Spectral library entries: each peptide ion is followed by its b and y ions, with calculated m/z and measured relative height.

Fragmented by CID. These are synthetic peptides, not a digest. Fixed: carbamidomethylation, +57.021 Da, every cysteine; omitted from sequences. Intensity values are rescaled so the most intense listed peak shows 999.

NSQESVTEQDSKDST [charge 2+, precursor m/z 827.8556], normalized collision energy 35
322.12: 20 = y3,
330.14: 30 = b3,
450.22: 80 = y4,
459.18: 90 = b4,
537.25: 120 = y5,
546.22: 50 = b5,
598.77: 20 = y11^2,
645.28: 120 = b6,
652.28: 240 = y6,
724.81: 569 = b13^2,
727.32: 220 = y13^2,
746.33: 110 = b7,
768.33: 999 = b14^2,
770.83: 140 = y14^2,
780.34: 230 = y7,
875.37: 80 = b8,
909.38: 180 = y8,
1003.43: 100 = b9,
1010.43: 519 = y9,
1109.50: 80 = y10,
1118.46: 100 = b10,
1196.53: 230 = y11,
1205.49: 80 = b11,
1325.57: 110 = y12,
1333.59: 170 = b12,
1448.61: 50 = b13

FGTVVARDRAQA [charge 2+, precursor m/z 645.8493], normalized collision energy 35
218.11: 20 = y2,
289.15: 10 = y3,
306.14: 230 = b3,
358.69: 50 = y6^2,
394.21: 30 = y7^2,
405.21: 110 = b4,
423.73: 20 = b8^2,
443.75: 50 = y8^2,
445.25: 939 = y4,
493.28: 100 = y9^2,
501.78: 500 = b9^2,
504.28: 60 = b5,
537.30: 180 = b10^2,
543.80: 40 = y10^2,
560.28: 270 = y5,
572.32: 40 = y11^2,
575.32: 120 = b6,
601.33: 789 = b11^2,
716.38: 20 = y6,
731.42: 110 = b7,
787.42: 30 = y7,
846.45: 999 = b8,
886.49: 30 = y8,
985.55: 50 = y9,
1002.55: 20 = b9,
1073.59: 10 = b10

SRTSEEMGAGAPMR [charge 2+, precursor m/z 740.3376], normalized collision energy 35
244.14: 192 = b2,
345.19: 77 = b3,
395.69: 38 = y8^2,
403.21: 346 = y3,
411.18: 38 = b7^2,
432.22: 115 = b4,
439.69: 77 = b8^2,
474.25: 154 = y4,
475.21: 77 = b9^2,
503.72: 77 = b10^2,
524.73: 77 = y10^2,
531.27: 346 = y5,
539.24: 77 = b11^2,
561.26: 461 = b5,
568.25: 115 = y11^2,
587.76: 115 = b12^2,
602.31: 269 = y6,
618.77: 115 = y12^2,
653.28: 154 = b13^2,
659.33: 577 = y7,
690.31: 768 = b6,
696.82: 845 = y13^2,
790.37: 960 = y8,
821.35: 115 = b7,
878.37: 154 = b8,
919.41: 845 = y9,
949.40: 230 = b9,
1006.43: 307 = b10,
1048.46: 230 = y10,
1077.46: 999 = b11,
1135.49: 269 = y11,
1174.52: 77 = b12,
1236.53: 845 = y12,
1305.56: 423 = b13

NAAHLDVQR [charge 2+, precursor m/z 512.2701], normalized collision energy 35
175.12: 70 = y1,
186.09: 150 = b2,
257.12: 110 = b3,
303.18: 70 = y2,
384.21: 999 = y6^2,
394.18: 290 = b4,
402.25: 579 = y3,
419.73: 849 = y7^2,
425.21: 40 = b8^2,
455.25: 170 = y8^2,
507.27: 20 = b5,
517.27: 340 = y4,
622.29: 220 = b6,
630.36: 819 = y5,
721.36: 50 = b7,
767.42: 719 = y6,
838.45: 210 = y7,
849.42: 50 = b8

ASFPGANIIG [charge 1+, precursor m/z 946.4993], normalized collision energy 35
531.26: 30 = b6,
641.36: 999 = y7,
645.30: 50 = b7,
758.38: 490 = b8,
788.43: 260 = y8,
871.47: 470 = b9

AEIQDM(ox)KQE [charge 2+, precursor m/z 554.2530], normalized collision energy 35
201.09: 128 = b2,
276.12: 213 = y2,
314.17: 149 = b3,
397.67: 128 = y6^2,
404.21: 234 = y3,
442.23: 213 = b4,
454.21: 999 = y7^2,
480.73: 914 = b8^2,
666.28: 361 = y5,
704.29: 64 = b6,
794.33: 617 = y6,
832.39: 213 = b7,
907.42: 489 = y7,
960.45: 361 = b8

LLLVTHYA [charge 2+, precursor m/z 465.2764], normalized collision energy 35
227.18: 450 = b2,
253.12: 50 = y2,
295.65: 40 = y5^2,
340.26: 160 = b3,
352.19: 140 = y6^2,
390.18: 30 = y3,
408.73: 30 = y7^2,
420.75: 350 = b7^2,
439.33: 130 = b4,
491.22: 220 = y4,
540.38: 20 = b5,
590.29: 320 = y5,
677.43: 40 = b6,
703.38: 999 = y6,
816.46: 30 = y7,
840.50: 40 = b7

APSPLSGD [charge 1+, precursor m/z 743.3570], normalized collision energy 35
256.13: 20 = b3,
278.10: 60 = y3,
353.18: 10 = b4,
391.18: 10 = y4,
466.27: 110 = b5,
488.24: 999 = y5,
553.30: 100 = b6,
575.27: 270 = y6,
610.32: 80 = b7,
672.32: 80 = y7

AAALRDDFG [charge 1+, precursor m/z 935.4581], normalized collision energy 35
483.30: 70 = b5,
598.33: 120 = b6,
609.26: 10 = y5,
713.36: 999 = b7,
722.35: 10 = y6,
793.38: 40 = y7,
860.43: 90 = b8,
864.42: 10 = y8

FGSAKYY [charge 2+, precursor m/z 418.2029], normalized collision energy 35
182.08: 350 = y1,
205.10: 599 = b2,
246.13: 10 = b5^2,
292.13: 160 = b3,
316.16: 60 = y5^2,
327.67: 100 = b6^2,
344.67: 20 = y6^2,
345.14: 190 = y2,
363.17: 60 = b4,
473.24: 120 = y3,
491.26: 100 = b5,
544.28: 240 = y4,
631.31: 999 = y5,
654.32: 420 = b6,
688.33: 509 = y6

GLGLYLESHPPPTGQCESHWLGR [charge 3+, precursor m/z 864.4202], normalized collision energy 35
341.22: 10 = b4,
345.22: 20 = y3,
504.28: 30 = b5,
522.74: 10 = y8^2,
531.30: 50 = y4,
615.28: 30 = y10^2,
617.37: 20 = b6,
668.36: 30 = y5,
681.86: 10 = b13^2,
710.37: 10 = b14^2,
714.33: 50 = y12^2,
746.41: 20 = b7,
755.39: 40 = y6,
762.85: 150 = y13^2,
774.40: 20 = b15^2,
811.38: 999 = y14^2,
833.44: 60 = b8,
879.91: 60 = y15^2,
884.44: 20 = y7,
923.43: 130 = y16^2,
970.50: 260 = b9,
987.95: 220 = y17^2,
1030.98: 50 = b19^2,
1044.47: 350 = y8,
1067.55: 30 = b10,
1124.02: 50 = b20^2,
1126.02: 440 = y19^2,
1180.56: 70 = b21^2,
1182.56: 20 = y20^2,
1209.07: 20 = b22^2,
1211.07: 150 = y21^2,
1229.55: 10 = y10,
1362.71: 20 = b13,
1427.65: 10 = y12,
1524.70: 20 = y13,
1621.75: 40 = y14

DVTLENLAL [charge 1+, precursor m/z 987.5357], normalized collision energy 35
430.27: 10 = y4,
558.28: 40 = b5,
559.31: 30 = y5,
672.32: 100 = b6,
773.44: 40 = y7,
785.40: 969 = b7,
856.44: 999 = b8

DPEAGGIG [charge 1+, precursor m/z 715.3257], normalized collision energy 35
342.13: 30 = b3,
374.20: 10 = y5,
413.17: 60 = b4,
470.19: 60 = b5,
527.21: 170 = b6,
640.29: 999 = b7